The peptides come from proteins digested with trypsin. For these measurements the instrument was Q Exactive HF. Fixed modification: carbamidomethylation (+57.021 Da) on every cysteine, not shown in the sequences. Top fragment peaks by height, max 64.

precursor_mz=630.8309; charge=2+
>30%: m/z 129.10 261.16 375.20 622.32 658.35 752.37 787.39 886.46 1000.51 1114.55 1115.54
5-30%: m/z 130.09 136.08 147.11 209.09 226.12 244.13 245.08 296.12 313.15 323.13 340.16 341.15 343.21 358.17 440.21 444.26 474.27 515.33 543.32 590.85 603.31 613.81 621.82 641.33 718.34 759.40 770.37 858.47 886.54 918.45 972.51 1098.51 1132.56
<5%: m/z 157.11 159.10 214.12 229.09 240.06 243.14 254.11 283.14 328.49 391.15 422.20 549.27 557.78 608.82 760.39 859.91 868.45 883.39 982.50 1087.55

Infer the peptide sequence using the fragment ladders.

A precursor at m/z 630.8309 with charge 2+ means a neutral mass of 1259.647 Da.

y ladder (C-terminus first), start = water + proton (19.018):
y1 147.11: +128.09 = K
y2 261.16: +114.05 = N
y3 375.20: +114.04 = N
y4 474.27: +99.07 = V
y5 603.31: +129.04 = E
y6 718.34: +115.03 = D
y8 918.45: +200.11 = a gap consistent with L/I + S, or T + V
The whole peptide (MH+) lies 342.20 above the last y ion, matching a stretch that the mass alone does not identify

We read the b series from the N-terminus, starting from a proton (1.007):
b 343.21: +342.20 = a stretch that the mass alone does not identify
b 444.26: +101.05 = T
b 543.32: +99.06 = V
b 658.35: +115.03 = D
b 787.39: +129.04 = E
b 886.46: +99.07 = V
b 1000.51: +114.05 = N
b 1114.55: +114.04 = N
What is left from the last b ion to MH+ less water: 128.09 = K

The steps fix [342.20 Da]TVDEVNNK, where a mass stands for residues that they leave open.

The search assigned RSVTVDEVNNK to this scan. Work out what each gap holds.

- RSV: calculated 342.202, observed 342.20
Peptide mass: 1259.647 Da (calculated).

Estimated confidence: 0.99
Assigned peaks:
129.10 y1-H2O
130.09 y1-NH3
147.11 y1
214.12 internal VN
229.09 internal NN
243.14 y2-H2O
244.13 y2-NH3
245.08 internal DE
261.16 y2
343.21 b3
358.17 y3-NH3
375.20 y3
444.26 b4
474.27 y4
515.33 a5
543.32 b5
549.27 b10-NH3++
557.78 b10++
603.31 y5
621.82 precursor-H2O++
622.32 precursor-NH3++
641.33 b6-NH3
658.35 b6
718.34 y6
759.40 a7
770.37 b7-NH3
787.39 b7
858.47 a8
868.45 b8-H2O
886.46 b8
918.45 y8
972.51 a9
982.50 b9-H2O
1000.51 b9
1114.55 b10